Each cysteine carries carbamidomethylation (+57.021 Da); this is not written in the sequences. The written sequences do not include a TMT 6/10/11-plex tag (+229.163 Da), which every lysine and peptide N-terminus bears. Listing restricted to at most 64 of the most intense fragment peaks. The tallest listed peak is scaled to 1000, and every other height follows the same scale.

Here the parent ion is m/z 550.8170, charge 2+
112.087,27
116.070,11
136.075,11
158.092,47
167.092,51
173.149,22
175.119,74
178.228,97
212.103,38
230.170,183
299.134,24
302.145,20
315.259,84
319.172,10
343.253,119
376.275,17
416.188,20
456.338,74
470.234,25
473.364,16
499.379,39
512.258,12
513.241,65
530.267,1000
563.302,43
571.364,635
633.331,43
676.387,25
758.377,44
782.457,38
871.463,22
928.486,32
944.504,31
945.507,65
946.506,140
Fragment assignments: [(112.09, "Imm-R-17"), (158.09, "y(1)-17"), (175.12, "y(1)"), (212.10, "internal PN"), (230.17, "intact tag"), (299.13, "internal PNS"), (302.15, "y(3)-17"), (315.26, "a(1)"), (319.17, "y(3)"), (343.25, "b(1)"), (416.19, "y(4)-17"), (456.34, "b(2)"), (512.26, "y(5)-18"), (513.24, "y(5)-17"), (530.27, "y(5)"), (571.36, "b(3)"), (758.38, "y(7)"), (782.46, "b(5)")]
Top candidate: ILDPNSGR
How sure: near certain, 98%
Next best: none close
Molecular formula: C44[13C]4H82N13[15N]O15 | Calculated monoisotopic mass: 1099.6189 Da | Precursor mass error: +0.5 ppm | Cleavages seen: 5 of 7 | From protein: Ran GTPase-activating protein 1 (Rangap1, Q66H32) | Residues: 413-420 | Observed mass: 1099.619 Da | Stretches of unproven order: P4-N5, S6-G7

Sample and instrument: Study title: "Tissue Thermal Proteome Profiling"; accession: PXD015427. The sample originates from Rattus norvegicus. Cleavage enzyme: trypsin. The instrument was Q Exactive, and the fragmentation method was HCD.